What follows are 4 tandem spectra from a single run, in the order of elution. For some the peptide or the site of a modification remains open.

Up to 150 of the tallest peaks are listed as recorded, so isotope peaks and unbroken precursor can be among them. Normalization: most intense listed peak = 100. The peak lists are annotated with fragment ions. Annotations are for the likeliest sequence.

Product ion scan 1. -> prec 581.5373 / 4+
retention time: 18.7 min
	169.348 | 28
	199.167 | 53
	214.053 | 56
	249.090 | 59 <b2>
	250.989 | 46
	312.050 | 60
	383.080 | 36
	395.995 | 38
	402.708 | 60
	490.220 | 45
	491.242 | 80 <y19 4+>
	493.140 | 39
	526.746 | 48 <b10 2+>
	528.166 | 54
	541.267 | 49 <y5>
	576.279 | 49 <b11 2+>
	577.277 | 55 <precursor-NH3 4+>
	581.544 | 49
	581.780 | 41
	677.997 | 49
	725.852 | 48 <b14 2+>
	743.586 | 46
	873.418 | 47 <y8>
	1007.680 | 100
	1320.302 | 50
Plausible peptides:
  TM(ox)LGGPRDHAVVEAFNAHAADK | strong
Modifications: oxidation on M2; Elemental formula: C99H155N31O32S; Calculated monoisotopic mass: 2322.1175 Da; Cleavages seen: 6 of 21

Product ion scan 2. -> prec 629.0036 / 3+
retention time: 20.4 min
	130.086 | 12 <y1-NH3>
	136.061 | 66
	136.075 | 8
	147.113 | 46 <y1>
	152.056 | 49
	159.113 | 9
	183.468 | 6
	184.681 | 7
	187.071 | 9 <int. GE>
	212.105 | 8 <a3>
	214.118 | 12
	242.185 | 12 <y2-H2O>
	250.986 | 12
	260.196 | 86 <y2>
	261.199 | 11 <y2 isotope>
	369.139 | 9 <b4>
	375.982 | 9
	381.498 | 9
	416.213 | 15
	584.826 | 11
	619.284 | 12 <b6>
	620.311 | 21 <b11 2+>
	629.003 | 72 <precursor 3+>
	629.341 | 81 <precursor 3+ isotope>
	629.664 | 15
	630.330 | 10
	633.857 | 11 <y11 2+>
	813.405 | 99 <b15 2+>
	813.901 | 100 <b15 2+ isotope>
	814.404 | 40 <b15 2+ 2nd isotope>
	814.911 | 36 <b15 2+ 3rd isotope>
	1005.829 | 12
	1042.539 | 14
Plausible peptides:
  (pyro)-QAGELHVHRVELASDLK | strong
Modifications: cyclisation to pyroglutamate on the N-terminus; Elemental formula: C82H133N25O26; Calculated monoisotopic mass: 1883.9854 Da; Cleavages seen: 5 of 16

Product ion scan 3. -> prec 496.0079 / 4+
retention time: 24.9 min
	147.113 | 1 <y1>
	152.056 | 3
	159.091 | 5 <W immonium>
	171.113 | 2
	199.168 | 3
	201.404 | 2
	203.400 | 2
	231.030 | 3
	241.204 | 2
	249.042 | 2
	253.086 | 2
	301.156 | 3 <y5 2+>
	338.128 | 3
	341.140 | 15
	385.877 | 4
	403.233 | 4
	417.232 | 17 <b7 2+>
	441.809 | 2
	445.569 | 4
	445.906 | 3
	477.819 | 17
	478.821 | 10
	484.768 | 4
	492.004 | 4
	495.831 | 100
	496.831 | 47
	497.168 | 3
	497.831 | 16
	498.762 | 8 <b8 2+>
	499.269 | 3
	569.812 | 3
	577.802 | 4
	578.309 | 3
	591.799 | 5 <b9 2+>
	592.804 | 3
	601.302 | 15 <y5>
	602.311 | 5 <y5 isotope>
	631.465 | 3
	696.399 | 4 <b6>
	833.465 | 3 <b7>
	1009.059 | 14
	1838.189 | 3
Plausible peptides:
  SRPIELHYWPTPNGWK | strong
Modifications: none; Elemental formula: C94H133N25O23; Calculated monoisotopic mass: 1980.0006 Da; Cleavages seen: 6 of 15

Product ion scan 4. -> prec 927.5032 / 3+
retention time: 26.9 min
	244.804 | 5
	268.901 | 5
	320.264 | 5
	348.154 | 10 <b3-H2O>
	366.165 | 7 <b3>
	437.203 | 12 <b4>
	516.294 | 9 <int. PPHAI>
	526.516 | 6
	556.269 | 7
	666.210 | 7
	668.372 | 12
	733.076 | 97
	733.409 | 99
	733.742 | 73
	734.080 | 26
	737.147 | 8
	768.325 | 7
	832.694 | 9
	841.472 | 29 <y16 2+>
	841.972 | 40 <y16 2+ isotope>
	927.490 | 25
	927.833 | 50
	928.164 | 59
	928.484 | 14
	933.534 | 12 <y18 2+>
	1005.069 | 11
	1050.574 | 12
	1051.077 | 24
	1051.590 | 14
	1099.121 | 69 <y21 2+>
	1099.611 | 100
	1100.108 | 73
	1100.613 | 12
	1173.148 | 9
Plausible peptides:
  TTYAFPPHAIPTVPVEGSGALFPVRR | weak

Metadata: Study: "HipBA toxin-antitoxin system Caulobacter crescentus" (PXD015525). organism=Caulobacter vibrioides NA1000. Cells lysed by pressure disruption, TCA/acetone protein precipitation, Lys-C/trypsin digestion, SCX fractionation, Fe-IMAC phosphopeptide enrichment; nano-LC C18 reversed phase, Q Exactive data-dependent MS/MS, positive mode. Sample details: strain: NA1000; material: cells; genotype: wild type; time: exponential phase; medium: PYE; extract: SCX fraction, IMAC phosphopeptide enrichment. The proteins had been digested by trypsin. Measured on Q Exactive (HCD).